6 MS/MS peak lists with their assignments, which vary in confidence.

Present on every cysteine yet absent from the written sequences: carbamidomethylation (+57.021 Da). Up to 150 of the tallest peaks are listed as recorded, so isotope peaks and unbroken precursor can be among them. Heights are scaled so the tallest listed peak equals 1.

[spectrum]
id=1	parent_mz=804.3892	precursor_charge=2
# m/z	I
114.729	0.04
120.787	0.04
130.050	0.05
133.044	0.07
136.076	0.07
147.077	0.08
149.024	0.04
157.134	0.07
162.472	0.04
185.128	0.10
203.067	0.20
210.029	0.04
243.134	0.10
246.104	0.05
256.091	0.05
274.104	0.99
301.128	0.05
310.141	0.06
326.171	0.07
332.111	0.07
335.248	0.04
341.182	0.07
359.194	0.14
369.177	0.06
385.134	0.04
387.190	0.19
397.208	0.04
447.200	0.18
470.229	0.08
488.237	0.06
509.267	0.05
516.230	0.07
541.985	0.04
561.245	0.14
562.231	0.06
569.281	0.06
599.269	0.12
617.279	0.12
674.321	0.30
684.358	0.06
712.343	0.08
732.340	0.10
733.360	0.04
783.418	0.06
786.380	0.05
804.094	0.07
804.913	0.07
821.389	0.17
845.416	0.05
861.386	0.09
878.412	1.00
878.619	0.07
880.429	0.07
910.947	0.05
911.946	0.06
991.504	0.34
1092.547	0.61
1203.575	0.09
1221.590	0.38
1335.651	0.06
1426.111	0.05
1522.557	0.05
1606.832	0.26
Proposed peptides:
1) SDALETLGFLNHYQ (99%)
Formula: C72H106N18O24
Calculated mass: 1606.7627 Da
Intensity explained: 73%
Cleavages seen: 12 of 13
Fragment assignments: 147.077 y1, 310.141 y2, 447.200 y3, 561.245 y4, 674.321 y5, 821.389 y6, 878.412 y7, 991.504 y8, 1092.547 y9, 1221.590 y10, 203.067 b2, 274.104 b3, 387.190 b4, 516.230 b5, 617.279 b6, 130.050 y1-NH3, 861.386 y7-NH3, 1203.575 y10-H2O, 256.091 b3-H2O, 369.177 b4-H2O, 599.269 b6-H2O, 359.194 a4, 488.237 a5, 157.134 int. AL-CO, 185.128 int. AL, 243.134 int. LE, 301.128 int. HY, 136.076 imm Y

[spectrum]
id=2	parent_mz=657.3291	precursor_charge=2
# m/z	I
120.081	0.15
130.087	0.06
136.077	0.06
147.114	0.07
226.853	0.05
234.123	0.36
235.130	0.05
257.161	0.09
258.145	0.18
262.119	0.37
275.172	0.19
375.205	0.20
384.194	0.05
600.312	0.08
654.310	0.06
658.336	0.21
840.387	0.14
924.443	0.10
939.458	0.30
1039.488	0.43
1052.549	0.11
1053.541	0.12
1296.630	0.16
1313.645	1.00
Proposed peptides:
1) NFIVWLEDQK + a sodium ion in place of a proton (+21.982 Da) (site open) (90%)
Fragment assignments: 147.114 y1, 275.172 y2, 654.310 y5, 840.387 y6, 939.458 y7, 1052.549 y8, 600.312 y9²⁺, 262.119 b2, 375.205 b3, 1039.488 b8, 130.087 y1-NH3, 257.161 y2-H2O, 258.145 y2-NH3, 234.123 a2, 120.081 imm F

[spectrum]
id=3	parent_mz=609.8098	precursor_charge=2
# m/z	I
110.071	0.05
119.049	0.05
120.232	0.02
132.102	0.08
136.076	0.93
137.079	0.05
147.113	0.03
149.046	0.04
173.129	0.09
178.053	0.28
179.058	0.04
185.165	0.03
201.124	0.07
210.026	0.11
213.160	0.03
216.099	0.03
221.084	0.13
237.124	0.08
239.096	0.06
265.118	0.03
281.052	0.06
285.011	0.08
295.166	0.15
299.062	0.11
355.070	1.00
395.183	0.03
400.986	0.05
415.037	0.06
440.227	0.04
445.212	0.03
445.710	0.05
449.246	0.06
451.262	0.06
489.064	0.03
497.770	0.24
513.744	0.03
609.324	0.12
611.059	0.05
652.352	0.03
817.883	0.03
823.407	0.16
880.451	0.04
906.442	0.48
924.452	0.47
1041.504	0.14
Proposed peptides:
1) SLLHSNGNTYL (99%)
Formula: C53H83N15O18
Calculated mass: 1217.6041 Da
Intensity explained: 47%
Cleavages seen: 6 of 10
Fragment assignments: 132.102 y1, 295.166 y2, 201.124 b2, 451.262 b4, 652.352 b6, 823.407 b8, 924.452 b9, 906.442 b9-H2O, 173.129 a2, 216.099 int. NT, 237.124 int. TY-CO, 265.118 int. TY, 110.071 imm H, 136.076 imm Y, 137.079 imm Y isotope

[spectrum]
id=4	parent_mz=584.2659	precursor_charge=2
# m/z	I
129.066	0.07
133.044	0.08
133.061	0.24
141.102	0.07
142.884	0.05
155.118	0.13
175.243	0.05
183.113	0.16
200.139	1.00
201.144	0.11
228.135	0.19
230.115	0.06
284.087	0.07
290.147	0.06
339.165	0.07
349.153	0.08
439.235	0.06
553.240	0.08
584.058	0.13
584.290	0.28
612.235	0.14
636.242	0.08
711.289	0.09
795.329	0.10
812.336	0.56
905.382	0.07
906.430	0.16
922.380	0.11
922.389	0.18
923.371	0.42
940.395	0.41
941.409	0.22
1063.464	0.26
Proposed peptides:
1) NLQTVNVDEN with a sodium ion in place of a proton (+21.982 Da); the site is not settled (90%)
Fragment assignments: 133.061 y1, 284.087 y2, 612.235 y5, 711.289 y6, 812.336 y7, 940.395 y8, 228.135 b2, 795.329 y7-NH3, 922.389 y8-H2O, 923.371 y8-NH3, 339.165 b3-NH3, 439.235 b4-H2O, 200.139 a2, 230.115 int. QT, 201.144 a2 isotope

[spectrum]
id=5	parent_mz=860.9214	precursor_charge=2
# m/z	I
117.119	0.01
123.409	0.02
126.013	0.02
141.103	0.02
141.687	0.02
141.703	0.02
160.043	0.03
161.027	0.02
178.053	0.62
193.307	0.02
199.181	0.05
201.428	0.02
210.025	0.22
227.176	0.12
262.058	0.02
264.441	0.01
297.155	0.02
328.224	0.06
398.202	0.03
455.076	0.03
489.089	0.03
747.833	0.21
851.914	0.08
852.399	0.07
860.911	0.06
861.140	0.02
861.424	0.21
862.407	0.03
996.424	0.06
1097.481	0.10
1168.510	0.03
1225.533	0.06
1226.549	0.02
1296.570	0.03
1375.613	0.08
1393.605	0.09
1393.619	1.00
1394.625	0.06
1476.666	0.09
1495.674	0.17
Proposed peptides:
1) LLTPAGATGSGGGTSGDSSK (90%)
Formula: C69H117N21O30
Calculated mass: 1719.8275 Da
Intensity explained: 54%
Cleavages seen: 7 of 19
Fragment assignments: 996.424 y12, 1097.481 y13, 1168.510 y14, 1225.533 y15, 1296.570 y16, 1393.619 y17, 747.833 y18²⁺, 227.176 b2, 328.224 b3, 1375.613 y17-H2O, 1476.666 y18-H2O, 199.181 a2, 851.914 precursor-H2O²⁺, 297.155 int. PAGA, 398.202 int. PAGAT, 1394.625 y17 isotope

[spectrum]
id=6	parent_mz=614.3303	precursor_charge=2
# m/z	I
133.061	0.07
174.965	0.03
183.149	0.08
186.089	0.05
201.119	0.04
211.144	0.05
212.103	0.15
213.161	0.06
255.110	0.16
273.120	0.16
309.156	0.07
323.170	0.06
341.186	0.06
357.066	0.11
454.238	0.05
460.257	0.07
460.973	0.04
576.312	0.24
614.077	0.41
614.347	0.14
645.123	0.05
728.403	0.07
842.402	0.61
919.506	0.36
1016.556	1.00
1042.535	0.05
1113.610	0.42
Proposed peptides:
1) GGPPPFVPFGQK (80%)
Fragment assignments: 576.312 y5, 919.506 y8, 460.257 y8²⁺, 1016.556 y9, 1113.610 y10, 212.103 b3, 309.156 b4, 186.089 int. GQ

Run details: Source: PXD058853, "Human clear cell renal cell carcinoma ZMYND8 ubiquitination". The sample under study is from Homo sapiens. The study asks how the ubiquitin ligase adaptor SPOP modifies ZMYND8 in clear cell renal cell carcinoma and drives mTOR inhibitor resistance. For this dataset, tagged ZMYND8 was co-expressed with ubiquitin and SPOP in 293T cells and immunopurified (anti-HA or anti-Flag) to map ubiquitination sites. 293T cells expressing HA- or Flag-tagged ZMYND8, ubiquitin and SPOP; anti-HA/anti-Flag agarose pull-down, SDS elution, trypsin digestion; EASY-nLC 1200 reversed-phase nanoLC, Orbitrap Exploris 480, HCD MS/MS, data-dependent acquisition. Enzyme used for proteolysis: trypsin. The peak lists were processed by MaxQuant, which moves fragments of known charge to their 1+ m/z.